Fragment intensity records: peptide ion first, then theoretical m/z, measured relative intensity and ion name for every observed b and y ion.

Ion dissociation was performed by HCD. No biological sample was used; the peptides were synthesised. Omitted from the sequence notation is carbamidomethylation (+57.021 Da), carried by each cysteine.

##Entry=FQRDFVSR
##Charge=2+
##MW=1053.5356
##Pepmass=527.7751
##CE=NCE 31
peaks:
175.12=0.860 y1
262.15=0.220 y2
276.13=0.300 b2
347.67=0.040 b5++
361.22=0.120 y3
390.21=0.130 y6++
397.20=0.020 b6++
432.24=0.140 b3
440.72=0.020 b7++
454.24=0.160 y7++
508.29=1.000 y4
547.26=0.740 b4
623.31=0.500 y5
694.33=0.290 b5
779.42=0.020 y6
793.40=0.500 b6
880.43=0.420 b7

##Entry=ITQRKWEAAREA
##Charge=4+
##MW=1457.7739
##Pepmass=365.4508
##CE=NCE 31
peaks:
375.20=0.180 y3
446.24=0.510 y4
449.24=0.220 y11+++
517.27=1.000 y5
558.80=0.200 y9++
622.83=0.350 y10++
646.32=0.660 y6
832.39=0.120 y7

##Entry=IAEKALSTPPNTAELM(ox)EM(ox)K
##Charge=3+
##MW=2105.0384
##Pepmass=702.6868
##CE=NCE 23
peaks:
612.34=0.087 b12++
626.39=0.043 b6
646.80=1.000 y11++
683.31=0.087 y5
713.42=0.087 b7
812.35=0.174 y6
814.47=0.435 b8
883.39=0.130 y7
961.47=0.087 y17++
984.44=0.043 y8
1098.48=0.043 y9
1195.53=0.130 y10

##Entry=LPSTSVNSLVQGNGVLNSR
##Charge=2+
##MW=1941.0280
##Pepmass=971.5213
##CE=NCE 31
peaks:
175.12=0.120 y1
211.14=0.180 b2
262.15=0.110 y2
298.18=0.050 b3
376.19=0.130 y3
399.22=0.080 b4
486.26=0.060 b5
489.28=0.150 y4
585.32=0.050 b6
588.35=0.050 y5
645.37=1.000 y6
699.37=0.070 b7
786.40=0.060 b8
899.48=0.070 b9
944.49=0.090 y9
1043.56=0.060 y10
1357.72=0.050 y13

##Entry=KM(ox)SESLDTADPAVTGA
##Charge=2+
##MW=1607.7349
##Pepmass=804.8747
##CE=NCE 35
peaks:
147.08=0.350 y2
248.12=0.860 y3
276.14=0.090 b2
347.19=0.120 y4
363.17=0.040 b3
454.71=0.170 b8++
492.21=0.160 b4
515.28=0.250 y6
547.74=0.260 b10++
579.24=0.090 b5
596.26=0.380 b11++
631.78=0.130 b12++
692.33=0.190 b6
731.84=0.050 b14++
760.35=0.040 b15++
807.36=0.320 b7
908.40=0.120 b8
979.44=0.190 b9
1094.47=1.000 b10
1262.56=0.280 b12
1361.63=0.040 b13

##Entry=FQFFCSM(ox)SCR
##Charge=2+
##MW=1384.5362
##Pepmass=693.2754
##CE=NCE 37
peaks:
175.12=0.758 y1
276.13=1.000 b2
335.15=0.121 y2
408.64=0.071 y6++
422.18=0.111 y3
423.20=0.121 b3
656.25=0.232 y5
816.28=0.182 y6
963.35=0.141 y7
964.37=0.071 b7
1110.42=0.101 y8

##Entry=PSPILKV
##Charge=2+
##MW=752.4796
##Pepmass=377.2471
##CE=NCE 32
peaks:
118.09=0.190 y1
185.09=1.000 b2
246.18=0.900 y2
282.14=0.120 b3
285.20=0.490 y5++
359.27=0.550 y3
395.23=0.410 b4
472.35=0.140 y4
508.31=0.130 b5
569.40=0.700 y5
656.43=0.240 y6

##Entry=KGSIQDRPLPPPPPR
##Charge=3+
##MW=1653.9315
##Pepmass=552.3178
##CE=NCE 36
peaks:
175.12=0.070 y1
186.12=0.040 b2
233.64=0.030 y4++
282.17=0.070 y5++
330.70=0.090 y6++
369.22=0.050 y3
393.22=0.040 b7++
441.74=0.020 b8++
466.28=0.170 y4
498.29=0.110 b9++
513.81=0.190 y9++
546.81=0.050 b10++
563.33=0.230 y5
571.33=0.030 y10++
595.34=0.030 b11++
629.33=0.040 b6
635.36=0.140 y11++
643.86=0.040 b12++
660.38=0.210 y6
691.90=0.100 y12++
692.39=0.080 b13++
735.41=0.220 y13++
763.93=1.000 y14++
870.52=0.140 y8

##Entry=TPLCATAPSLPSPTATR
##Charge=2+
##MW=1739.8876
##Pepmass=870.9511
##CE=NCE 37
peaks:
175.12=0.110 y1
199.11=0.160 b2
276.17=0.040 y2
312.19=0.170 b3
472.22=0.090 b4
545.30=0.070 y5
729.39=0.300 y7
842.47=0.040 y8
929.51=0.080 y9
1026.56=1.000 y10
1097.59=0.310 y11
1198.64=0.240 y12
1269.68=0.270 y13
1429.71=0.160 y14
1542.79=0.060 y15

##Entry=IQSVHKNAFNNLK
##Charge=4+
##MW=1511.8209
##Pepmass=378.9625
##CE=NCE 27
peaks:
147.11=0.769 y1
242.15=0.256 b2
260.20=0.308 y2
362.53=0.179 y9+++
374.24=0.385 y3
395.56=0.128 y10+++
424.57=0.359 y11+++
439.75=0.103 b8++
456.25=0.487 b12+++
467.25=0.154 y12+++
474.77=0.385 y8++
488.28=1.000 y4
543.30=0.564 y9++
592.83=0.103 y10++
627.32=0.103 b11++
635.35=0.487 y5
636.35=0.359 y11++
706.39=0.385 y6
820.43=0.333 y7

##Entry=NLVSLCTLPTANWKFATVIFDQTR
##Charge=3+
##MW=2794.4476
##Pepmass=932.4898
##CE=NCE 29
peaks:
175.12=0.050 y1
228.13=0.840 b2
276.17=0.020 y2
327.20=0.660 b3
404.23=0.230 y3
414.23=0.120 b4
519.25=0.070 y4
527.32=0.030 b5
663.36=0.040 y11++
666.32=0.170 y5
687.35=0.020 b6
756.40=0.030 y12++
779.40=0.190 y6
788.40=0.020 b7
813.43=0.030 y13++
848.94=0.030 y14++
878.47=0.100 y7
899.47=0.040 y15++
901.48=0.030 b8
947.99=1.000 y16++
979.52=0.190 y8
1004.54=0.220 y17++
1050.56=0.200 y9
1055.06=0.220 y18++
1099.58=0.010 b10
1135.08=0.430 y19++
1191.62=0.160 y20++
1197.63=0.320 y10
1235.13=0.630 y21++
1284.66=0.210 b12
1325.72=0.160 y11
1511.80=0.070 y12
1625.84=0.070 y13
1696.88=0.030 y14
1797.93=0.020 y15
1894.98=0.140 y16

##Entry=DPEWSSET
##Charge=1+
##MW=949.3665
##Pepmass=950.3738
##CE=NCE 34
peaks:
213.09=0.280 b2
336.14=0.020 y3
342.13=1.000 b3
423.17=0.010 y4
528.21=0.120 b4
609.25=0.020 y5
615.24=0.070 b5
702.27=0.010 b6

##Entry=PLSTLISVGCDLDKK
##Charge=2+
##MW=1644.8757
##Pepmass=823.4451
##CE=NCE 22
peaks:
147.11=0.190 y1
211.14=0.159 b2
275.21=0.444 y2
298.18=0.127 b3
399.22=0.143 b4
503.32=0.127 y4
512.31=0.365 b5
625.39=0.571 b6
712.42=0.079 b7
718.38=0.587 y13++
778.38=0.095 y6
835.40=0.587 y7
934.47=0.206 y8
1021.50=1.000 y9
1134.58=0.651 y10
1143.57=0.079 b11
1247.67=0.206 y11
1348.71=0.127 y12
1371.68=0.333 b13
1435.75=0.175 y13
1499.78=0.079 b14

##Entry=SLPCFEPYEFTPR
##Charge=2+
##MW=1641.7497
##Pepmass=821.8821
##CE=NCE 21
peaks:
721.82=1.000 y11++
734.32=0.010 b6
909.45=0.050 y7
1038.49=0.020 y8
1185.56=0.020 y9
1442.64=0.020 y11